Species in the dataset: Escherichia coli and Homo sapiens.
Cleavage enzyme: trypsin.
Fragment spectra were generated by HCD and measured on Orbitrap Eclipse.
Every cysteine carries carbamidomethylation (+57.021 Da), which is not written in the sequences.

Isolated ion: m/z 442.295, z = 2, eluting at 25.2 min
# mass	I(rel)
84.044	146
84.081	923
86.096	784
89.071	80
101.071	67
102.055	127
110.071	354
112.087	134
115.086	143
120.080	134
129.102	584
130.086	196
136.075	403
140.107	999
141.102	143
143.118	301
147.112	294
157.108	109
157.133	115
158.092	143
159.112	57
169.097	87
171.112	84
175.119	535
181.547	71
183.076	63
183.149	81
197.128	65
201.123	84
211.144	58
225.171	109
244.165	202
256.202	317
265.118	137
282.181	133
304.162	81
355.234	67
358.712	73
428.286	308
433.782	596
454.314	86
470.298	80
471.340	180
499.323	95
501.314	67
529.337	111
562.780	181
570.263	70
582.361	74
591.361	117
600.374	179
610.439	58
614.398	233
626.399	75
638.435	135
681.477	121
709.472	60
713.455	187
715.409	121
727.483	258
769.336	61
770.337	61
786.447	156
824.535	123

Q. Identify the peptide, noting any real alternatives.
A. RLLAK[Propionyl]AR
Match confidence: 0.90

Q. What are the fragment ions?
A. 86.096 is imm L/I | 433.782 is parent-NH3 2+ | 175.119 is y1 | 727.483 is y6 | 614.398 is y5 | 158.092 is y1-NH3 | 638.435 is b5 | 112.087 is imm R-NH3 | 681.477 is a6 | 157.108 is y1-H2O | 454.314 is b4 | 501.314 is y4 | 709.472 is b6 | 610.439 is a5

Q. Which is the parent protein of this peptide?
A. Pre-mRNA-processing factor 6 (PRPF6, O94906, Homo sapiens), residues 663 to 669.